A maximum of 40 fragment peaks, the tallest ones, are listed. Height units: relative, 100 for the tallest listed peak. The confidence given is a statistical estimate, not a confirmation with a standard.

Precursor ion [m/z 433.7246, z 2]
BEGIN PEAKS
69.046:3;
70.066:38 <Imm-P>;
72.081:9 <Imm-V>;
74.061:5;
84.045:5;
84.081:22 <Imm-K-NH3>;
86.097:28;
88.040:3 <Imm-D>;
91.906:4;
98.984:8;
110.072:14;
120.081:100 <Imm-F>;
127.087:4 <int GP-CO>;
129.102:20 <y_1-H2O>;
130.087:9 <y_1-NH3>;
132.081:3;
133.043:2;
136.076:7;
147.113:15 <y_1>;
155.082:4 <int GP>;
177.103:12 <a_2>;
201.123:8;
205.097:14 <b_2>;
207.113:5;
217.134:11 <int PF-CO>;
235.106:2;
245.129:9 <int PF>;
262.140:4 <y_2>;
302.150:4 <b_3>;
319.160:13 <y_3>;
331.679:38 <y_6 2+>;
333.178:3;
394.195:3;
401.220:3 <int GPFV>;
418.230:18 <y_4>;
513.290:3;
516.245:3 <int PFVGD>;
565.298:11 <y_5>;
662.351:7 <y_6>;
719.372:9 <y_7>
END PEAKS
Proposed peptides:
- FGPFVGDK | 0.99
Modifications: none | Chemical formula: C42H59N9O11 | Monoisotopic mass: 865.4334 Da | Mass error: +1.4 ppm | Matched intensity: 79% | Bonds covered: 7 of 7 | Protein: PR domain zinc finger protein 2 (PRDM2, Q13029)

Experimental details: The sample was prepared from Homo sapiens. The digestion used trypsin. The peptide ions were fragmented by HCD.